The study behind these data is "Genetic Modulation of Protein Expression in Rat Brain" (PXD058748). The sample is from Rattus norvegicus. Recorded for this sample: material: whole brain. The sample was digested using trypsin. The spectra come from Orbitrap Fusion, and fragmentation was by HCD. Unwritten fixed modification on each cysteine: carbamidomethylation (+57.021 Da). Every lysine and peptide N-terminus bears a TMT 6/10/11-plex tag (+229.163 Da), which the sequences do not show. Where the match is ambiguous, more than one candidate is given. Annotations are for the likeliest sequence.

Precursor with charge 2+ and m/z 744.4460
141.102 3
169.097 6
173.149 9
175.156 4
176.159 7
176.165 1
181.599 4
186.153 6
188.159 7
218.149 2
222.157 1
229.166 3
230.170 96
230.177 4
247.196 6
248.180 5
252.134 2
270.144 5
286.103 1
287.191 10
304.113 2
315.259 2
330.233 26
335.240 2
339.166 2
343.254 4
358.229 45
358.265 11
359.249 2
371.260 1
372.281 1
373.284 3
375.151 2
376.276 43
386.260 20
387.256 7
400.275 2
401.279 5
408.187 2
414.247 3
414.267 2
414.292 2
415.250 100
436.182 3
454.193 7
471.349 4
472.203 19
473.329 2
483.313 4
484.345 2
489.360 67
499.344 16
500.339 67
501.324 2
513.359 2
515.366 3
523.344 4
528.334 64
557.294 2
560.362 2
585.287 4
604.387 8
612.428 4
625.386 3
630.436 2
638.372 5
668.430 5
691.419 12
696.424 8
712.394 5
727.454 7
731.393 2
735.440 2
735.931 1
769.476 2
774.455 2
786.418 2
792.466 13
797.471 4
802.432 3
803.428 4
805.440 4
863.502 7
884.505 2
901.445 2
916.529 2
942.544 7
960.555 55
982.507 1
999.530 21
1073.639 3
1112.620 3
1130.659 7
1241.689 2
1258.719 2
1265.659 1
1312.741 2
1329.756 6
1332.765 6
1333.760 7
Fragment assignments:
mz,ion
376.276,y1
489.360,y2
604.387,y3
691.419,y4
792.466,y5
863.502,y6
960.555,y7
1073.639,y8
1130.659,y9
358.229,b1
415.250,b2
528.334,b3
625.386,b4
696.424,b5
797.471,b6
884.505,b7
999.530,b8
1112.620,b9
358.265,y1-H2O
359.249,y1-NH3
471.349,y2-H2O
774.455,y5-H2O
942.544,y7-H2O
982.507,b8-NH3
330.233,a1
387.256,a2
500.339,a3
668.430,a5
769.476,a6
735.440,p-H2O^2
735.931,p-NH3^2
141.102,int(PA-CO)
169.097,int(PA)
252.134,int(PAT-H2O)
270.144,int(PAT)
286.103,int(TSD-H2O)
304.113,int(TSD)
375.151,int(ATSD)
472.203,int(PATSD)
585.287,int(PATSDI)
230.170,tag ion
Assignment: QGLPATSDIK 0.99
Theoretical neutral mass: 1486.8761 Da
Error: +0.9 ppm
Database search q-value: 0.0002
Protein: Phospholipid-transporting ATPase (Atp8a1, A6JDA0)
Observed mass: 1486.877 Da